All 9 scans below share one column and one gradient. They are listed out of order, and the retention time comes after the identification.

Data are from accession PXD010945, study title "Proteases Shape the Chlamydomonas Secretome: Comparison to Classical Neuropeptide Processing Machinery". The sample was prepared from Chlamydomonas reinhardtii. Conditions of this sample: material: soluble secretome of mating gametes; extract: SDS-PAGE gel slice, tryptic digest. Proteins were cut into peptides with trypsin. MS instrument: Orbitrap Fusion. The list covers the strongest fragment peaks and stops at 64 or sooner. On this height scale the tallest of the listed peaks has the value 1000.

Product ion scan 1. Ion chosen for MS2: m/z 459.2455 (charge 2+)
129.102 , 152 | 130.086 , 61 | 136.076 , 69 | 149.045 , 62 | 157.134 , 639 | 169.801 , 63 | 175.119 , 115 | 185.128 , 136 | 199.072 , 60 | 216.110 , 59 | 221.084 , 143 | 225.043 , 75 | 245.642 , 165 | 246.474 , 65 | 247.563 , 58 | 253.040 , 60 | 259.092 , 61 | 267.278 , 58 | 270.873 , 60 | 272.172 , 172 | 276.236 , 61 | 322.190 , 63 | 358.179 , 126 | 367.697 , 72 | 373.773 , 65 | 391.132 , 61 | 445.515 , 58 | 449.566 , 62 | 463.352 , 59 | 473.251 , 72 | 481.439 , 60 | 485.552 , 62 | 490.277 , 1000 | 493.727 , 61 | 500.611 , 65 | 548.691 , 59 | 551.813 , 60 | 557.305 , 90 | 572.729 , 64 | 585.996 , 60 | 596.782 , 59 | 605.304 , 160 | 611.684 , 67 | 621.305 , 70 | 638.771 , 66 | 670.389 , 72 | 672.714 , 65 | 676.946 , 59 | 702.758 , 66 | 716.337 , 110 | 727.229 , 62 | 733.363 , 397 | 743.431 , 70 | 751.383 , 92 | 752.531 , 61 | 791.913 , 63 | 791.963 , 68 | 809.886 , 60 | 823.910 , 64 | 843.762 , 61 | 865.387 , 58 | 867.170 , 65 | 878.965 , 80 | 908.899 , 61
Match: AIQDPAFR, confident
Annotation: 175.119 y1 | 322.190 y2 | 490.277 y4 | 245.642 y4^2 | 605.304 y5 | 733.363 y6 | 185.128 b2 | 473.251 y4-NH3 | 716.337 y6-NH3 | 358.179 y6-H2O^2 | 157.134 a2
RT: 48.4 min

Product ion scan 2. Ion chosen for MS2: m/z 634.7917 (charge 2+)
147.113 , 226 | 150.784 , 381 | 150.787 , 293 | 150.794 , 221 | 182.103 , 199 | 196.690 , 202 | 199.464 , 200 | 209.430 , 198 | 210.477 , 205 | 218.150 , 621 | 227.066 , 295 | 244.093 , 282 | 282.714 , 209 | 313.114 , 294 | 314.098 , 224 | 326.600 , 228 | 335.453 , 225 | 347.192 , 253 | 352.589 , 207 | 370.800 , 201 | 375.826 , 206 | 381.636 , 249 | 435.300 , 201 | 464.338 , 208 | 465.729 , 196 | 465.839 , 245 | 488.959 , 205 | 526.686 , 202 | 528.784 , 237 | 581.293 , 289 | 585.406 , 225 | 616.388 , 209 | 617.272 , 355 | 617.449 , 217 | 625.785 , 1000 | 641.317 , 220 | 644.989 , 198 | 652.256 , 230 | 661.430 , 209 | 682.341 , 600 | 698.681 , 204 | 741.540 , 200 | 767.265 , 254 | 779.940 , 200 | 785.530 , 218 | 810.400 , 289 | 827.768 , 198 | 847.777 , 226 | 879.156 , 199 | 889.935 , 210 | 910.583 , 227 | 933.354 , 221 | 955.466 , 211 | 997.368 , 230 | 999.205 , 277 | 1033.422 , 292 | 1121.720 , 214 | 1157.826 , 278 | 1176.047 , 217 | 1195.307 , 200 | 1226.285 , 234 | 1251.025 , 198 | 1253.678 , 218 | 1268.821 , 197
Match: QDSQQTYAEAK, confident
Annotation: 147.113 y1 | 218.150 y2 | 347.192 y3 | 581.293 y5 | 682.341 y6 | 810.400 y7 | 244.093 b2 | 227.066 b2-NH3 | 313.114 b3-H2O | 314.098 b3-NH3 | 1033.422 b9-H2O | 625.785 p-H2O^2
RT: 17.9 min

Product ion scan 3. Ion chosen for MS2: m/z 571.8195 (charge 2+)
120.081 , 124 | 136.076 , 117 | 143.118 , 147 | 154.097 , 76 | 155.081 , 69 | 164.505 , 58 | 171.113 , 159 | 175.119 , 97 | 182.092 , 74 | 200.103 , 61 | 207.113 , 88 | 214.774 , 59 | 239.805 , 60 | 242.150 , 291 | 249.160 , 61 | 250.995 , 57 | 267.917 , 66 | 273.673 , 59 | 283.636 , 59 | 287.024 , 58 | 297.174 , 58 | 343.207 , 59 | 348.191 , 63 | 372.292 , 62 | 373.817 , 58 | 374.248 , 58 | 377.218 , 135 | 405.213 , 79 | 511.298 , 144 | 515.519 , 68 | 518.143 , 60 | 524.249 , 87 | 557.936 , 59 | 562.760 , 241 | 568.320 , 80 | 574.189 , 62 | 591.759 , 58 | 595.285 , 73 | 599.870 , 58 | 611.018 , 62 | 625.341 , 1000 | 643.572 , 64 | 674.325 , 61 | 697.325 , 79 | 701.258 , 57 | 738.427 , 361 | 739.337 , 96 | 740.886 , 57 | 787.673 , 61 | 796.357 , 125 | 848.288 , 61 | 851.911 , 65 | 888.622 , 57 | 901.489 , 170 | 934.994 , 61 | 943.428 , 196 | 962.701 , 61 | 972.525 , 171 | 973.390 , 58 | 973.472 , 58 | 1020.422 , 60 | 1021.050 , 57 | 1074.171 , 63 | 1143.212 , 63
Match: AVAYIGGPAPAR, confident
Annotation: 175.119 y1 | 343.207 y3 | 511.298 y5 | 568.320 y6 | 625.341 y7 | 738.427 y8 | 901.489 y9 | 972.525 y10 | 171.113 b2 | 242.150 b3 | 405.213 b4 | 143.118 a2 | 377.218 a4 | 155.081 internal GP | 348.191 internal AYI | 136.076 imm. Y
RT: 51.5 min

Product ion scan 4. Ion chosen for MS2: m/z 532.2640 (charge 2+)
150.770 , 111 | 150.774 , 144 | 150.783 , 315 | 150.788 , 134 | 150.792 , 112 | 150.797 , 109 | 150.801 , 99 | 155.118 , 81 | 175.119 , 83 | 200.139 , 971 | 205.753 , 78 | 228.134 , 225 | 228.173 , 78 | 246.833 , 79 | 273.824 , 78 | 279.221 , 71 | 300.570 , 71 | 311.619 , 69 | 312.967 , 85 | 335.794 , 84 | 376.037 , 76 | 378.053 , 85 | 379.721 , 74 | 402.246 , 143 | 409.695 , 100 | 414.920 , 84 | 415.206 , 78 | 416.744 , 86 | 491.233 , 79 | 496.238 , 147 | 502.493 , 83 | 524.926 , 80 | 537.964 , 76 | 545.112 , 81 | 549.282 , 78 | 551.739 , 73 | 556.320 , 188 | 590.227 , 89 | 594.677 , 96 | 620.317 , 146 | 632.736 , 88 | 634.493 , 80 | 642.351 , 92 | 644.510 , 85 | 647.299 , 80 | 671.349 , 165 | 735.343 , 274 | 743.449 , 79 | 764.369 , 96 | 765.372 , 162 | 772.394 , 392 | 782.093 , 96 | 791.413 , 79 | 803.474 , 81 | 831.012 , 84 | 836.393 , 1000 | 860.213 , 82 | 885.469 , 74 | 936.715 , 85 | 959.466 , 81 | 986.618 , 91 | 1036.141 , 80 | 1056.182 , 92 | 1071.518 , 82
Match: NLTDAM[Oxidation]GVAR, confident
Annotation: 175.119 y1 | 402.246 y4 | 549.282 y5 | 620.317 y6 | 735.343 y7 | 836.393 y8 | 228.134 b2 | 556.320 y6-CH4SO | 671.349 y7-CH4SO | 772.394 y8-CH4SO | 409.695 y8-H2O^2 | 200.139 a2
RT: 35.5 min

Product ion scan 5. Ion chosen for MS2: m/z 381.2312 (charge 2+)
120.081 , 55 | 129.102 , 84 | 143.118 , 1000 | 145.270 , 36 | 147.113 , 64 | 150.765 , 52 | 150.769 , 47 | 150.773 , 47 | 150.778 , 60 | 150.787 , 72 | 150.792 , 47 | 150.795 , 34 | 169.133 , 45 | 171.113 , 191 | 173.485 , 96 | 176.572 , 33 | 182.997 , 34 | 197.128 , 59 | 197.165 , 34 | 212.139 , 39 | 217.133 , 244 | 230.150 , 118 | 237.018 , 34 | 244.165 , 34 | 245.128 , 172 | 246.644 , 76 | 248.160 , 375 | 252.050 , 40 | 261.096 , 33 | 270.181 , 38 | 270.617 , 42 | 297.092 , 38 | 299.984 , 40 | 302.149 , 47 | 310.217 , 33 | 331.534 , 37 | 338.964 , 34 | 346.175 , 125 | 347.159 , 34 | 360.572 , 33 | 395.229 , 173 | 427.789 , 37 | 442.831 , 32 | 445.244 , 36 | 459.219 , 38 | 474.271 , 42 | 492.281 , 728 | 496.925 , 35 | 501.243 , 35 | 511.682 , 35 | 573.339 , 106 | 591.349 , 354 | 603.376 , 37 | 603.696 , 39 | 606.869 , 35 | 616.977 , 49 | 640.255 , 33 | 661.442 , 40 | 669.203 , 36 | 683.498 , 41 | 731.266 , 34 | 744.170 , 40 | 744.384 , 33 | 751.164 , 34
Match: GIVPFTK, confident
Annotation: 147.113 y1 | 248.160 y2 | 395.229 y3 | 492.281 y4 | 246.644 y4^2 | 591.349 y5 | 171.113 b2 | 270.181 b3 | 129.102 y1-H2O | 230.150 y2-H2O | 474.271 y4-H2O | 573.339 y5-H2O | 143.118 a2 | 169.133 internal VP-CO | 197.128 internal VP | 217.133 internal PF-CO | 245.128 internal PF | 346.175 internal PFT | 445.244 internal VPFT | 120.081 imm. F
RT: 68.0 min

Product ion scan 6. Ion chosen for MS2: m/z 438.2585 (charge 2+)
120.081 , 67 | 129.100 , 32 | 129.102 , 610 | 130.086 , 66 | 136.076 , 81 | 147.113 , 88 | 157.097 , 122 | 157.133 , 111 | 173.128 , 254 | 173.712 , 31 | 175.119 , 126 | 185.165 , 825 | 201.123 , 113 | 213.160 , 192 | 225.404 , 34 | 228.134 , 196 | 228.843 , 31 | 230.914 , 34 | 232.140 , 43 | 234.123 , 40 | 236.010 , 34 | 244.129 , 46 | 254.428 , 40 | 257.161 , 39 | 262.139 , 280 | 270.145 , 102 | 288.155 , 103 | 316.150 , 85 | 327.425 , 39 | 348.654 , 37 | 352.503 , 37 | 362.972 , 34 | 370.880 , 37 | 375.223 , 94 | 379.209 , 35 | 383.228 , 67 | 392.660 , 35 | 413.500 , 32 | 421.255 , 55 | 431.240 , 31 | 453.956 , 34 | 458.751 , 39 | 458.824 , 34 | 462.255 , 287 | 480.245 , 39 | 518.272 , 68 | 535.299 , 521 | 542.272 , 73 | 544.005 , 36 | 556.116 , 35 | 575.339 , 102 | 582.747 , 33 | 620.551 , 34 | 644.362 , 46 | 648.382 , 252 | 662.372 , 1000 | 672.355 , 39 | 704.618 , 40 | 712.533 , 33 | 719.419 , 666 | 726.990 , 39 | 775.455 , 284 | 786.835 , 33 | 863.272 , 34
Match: GVAINFVR, confident
Annotation: 175.119 y1 | 421.255 y3 | 535.299 y4 | 648.382 y5 | 719.419 y6 | 157.097 b2 | 228.134 b3 | 257.161 y2-NH3 | 518.272 y4-NH3 | 129.102 a2 | 120.081 imm. F
Probably mixed in: VLSLSLDK (2+), giving 147.113 y1 | 213.160 b2 | 262.139 y2 | 375.223 y3 | 462.255 y4 | 575.339 y5 | 662.372 y6 | 775.455 y7
RT: 70.5 min

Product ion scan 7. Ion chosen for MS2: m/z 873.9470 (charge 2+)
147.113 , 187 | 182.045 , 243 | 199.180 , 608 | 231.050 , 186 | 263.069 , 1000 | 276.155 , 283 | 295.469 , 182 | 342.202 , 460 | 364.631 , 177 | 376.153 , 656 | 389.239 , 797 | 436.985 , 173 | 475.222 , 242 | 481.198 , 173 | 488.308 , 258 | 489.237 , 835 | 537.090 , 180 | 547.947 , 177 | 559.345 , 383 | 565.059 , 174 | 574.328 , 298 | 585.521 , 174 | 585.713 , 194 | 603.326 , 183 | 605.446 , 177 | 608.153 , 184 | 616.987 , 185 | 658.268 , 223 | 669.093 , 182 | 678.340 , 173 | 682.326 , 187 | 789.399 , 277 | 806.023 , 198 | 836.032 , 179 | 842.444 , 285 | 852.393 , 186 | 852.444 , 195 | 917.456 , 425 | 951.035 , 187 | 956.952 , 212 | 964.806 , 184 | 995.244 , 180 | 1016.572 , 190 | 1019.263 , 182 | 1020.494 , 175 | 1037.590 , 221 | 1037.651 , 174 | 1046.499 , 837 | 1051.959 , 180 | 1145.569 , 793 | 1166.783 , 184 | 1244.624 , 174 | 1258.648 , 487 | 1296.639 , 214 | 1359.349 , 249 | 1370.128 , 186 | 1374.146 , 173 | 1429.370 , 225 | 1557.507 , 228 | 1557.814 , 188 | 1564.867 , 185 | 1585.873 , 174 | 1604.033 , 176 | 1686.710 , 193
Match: LIDM[Oxidation]IVEQDDAVLEK, confident
Annotation: 147.113 y1 | 276.155 y2 | 389.239 y3 | 488.308 y4 | 559.345 y5 | 789.399 y7 | 917.456 y8 | 1046.499 y9 | 1145.569 y10 | 1258.648 y11 | 342.202 b3 | 489.237 b4 | 199.180 a2 | 376.153 internal IDM[Oxidation] | 475.222 internal DM[Oxidation]IV
RT: 87.5 min

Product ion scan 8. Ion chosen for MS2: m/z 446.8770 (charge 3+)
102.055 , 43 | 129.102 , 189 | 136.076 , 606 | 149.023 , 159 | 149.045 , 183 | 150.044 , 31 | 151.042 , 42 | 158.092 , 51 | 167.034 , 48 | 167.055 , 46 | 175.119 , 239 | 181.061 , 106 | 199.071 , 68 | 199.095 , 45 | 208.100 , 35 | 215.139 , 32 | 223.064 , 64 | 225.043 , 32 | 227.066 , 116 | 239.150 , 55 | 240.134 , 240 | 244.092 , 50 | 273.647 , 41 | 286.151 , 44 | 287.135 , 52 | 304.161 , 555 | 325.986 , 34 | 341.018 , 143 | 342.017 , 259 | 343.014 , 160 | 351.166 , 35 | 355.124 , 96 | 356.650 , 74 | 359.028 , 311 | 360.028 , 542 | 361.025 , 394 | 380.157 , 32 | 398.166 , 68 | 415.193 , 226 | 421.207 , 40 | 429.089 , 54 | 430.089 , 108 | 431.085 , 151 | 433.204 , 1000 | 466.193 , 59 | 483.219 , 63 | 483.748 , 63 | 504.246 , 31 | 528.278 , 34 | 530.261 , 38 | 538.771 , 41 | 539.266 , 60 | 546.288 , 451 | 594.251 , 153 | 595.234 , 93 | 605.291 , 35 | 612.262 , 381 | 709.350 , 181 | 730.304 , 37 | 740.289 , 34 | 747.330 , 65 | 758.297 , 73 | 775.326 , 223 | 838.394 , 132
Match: EDQKEYLEER, confident
Annotation: 175.119 y1 | 304.161 y2 | 433.204 y3 | 546.288 y4 | 273.647 y4^2 | 709.350 y5 | 838.394 y6 | 483.748 y7^2 | 605.291 y9^2 | 158.092 y1-NH3 | 286.151 y2-H2O | 287.135 y2-NH3 | 415.193 y3-H2O | 208.100 y3-H2O^2 | 528.278 y4-H2O | 538.771 y8-H2O^2 | 539.266 y8-NH3^2 | 227.066 b2-H2O | 355.124 b3-H2O | 483.219 b4-H2O | 612.262 b5-H2O | 775.326 b6-H2O | 102.055 a1 | 244.092 internal DQ | 421.207 internal KEY | 136.076 imm. Y
RT: 33.4 min

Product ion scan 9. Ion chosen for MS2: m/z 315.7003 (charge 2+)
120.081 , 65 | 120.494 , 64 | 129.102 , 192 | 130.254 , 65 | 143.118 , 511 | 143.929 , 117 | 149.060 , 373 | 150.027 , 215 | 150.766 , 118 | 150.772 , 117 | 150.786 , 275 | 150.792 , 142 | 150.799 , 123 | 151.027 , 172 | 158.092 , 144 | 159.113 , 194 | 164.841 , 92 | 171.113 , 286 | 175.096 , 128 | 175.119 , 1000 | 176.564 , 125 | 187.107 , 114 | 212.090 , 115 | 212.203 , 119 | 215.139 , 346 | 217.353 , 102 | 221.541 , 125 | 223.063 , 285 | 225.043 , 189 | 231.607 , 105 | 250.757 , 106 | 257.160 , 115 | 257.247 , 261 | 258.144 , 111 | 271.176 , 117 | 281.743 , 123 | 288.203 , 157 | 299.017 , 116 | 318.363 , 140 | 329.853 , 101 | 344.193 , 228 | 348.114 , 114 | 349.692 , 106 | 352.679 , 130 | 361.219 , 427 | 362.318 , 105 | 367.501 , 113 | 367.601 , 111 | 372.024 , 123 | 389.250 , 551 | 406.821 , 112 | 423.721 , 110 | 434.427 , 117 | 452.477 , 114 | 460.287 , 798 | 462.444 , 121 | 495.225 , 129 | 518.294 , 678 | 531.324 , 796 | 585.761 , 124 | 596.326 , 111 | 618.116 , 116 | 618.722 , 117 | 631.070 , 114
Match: VAAGKGK, probable
Annotation: 389.250 y4 | 460.287 y5 | 531.324 y6 | 171.113 b2 | 129.102 y1-H2O | 187.107 y2-NH3 | 143.118 a2 | 257.160 internal AGK
RT: 26.6 min